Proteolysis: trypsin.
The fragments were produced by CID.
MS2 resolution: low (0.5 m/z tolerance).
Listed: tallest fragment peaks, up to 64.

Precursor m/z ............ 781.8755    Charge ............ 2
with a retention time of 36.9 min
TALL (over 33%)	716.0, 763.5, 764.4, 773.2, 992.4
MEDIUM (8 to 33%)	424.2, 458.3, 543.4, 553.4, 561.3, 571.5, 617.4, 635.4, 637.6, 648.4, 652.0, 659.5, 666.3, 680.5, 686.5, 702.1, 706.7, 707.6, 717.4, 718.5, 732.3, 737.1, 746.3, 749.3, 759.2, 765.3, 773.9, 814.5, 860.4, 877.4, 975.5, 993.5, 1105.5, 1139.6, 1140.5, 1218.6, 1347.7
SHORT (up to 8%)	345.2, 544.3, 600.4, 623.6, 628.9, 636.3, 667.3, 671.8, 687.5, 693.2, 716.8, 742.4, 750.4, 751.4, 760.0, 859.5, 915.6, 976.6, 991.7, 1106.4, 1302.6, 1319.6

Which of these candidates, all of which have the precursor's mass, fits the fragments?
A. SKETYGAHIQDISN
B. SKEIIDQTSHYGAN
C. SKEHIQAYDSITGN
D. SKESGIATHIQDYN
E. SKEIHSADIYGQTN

Answer: B
How many b and y ions does each candidate match? 6 for A, 21 for B, 6 for C, 6 for D and 7 for E.

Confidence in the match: 99%
Explained peaks: {"b13^2+": 716.0, "parent-18^2+": 773.2, "y9": 992.4, "y7": 749.3, "b5": 571.5, "b6": 686.5, "y10": 1105.5, "b10": 1139.6, "b5-18": 553.4, "y12": 1347.7, "y8-17": 860.4, "y11": 1218.6, "b11^2+": 652.0, "y6": 648.4, "b12^2+": 680.5, "y8": 877.4, "b7": 814.5, "y4": 424.2, "y5": 561.3, "b10 13C": 1140.5, "b4": 458.3, "y9 13C": 993.5, "a5": 543.4, "y8-18": 859.5, "y10 13C": 1106.4, "b6 13C": 687.5, "b8": 915.6, "y7 13C": 750.4, "b11": 1302.6, "b3": 345.2}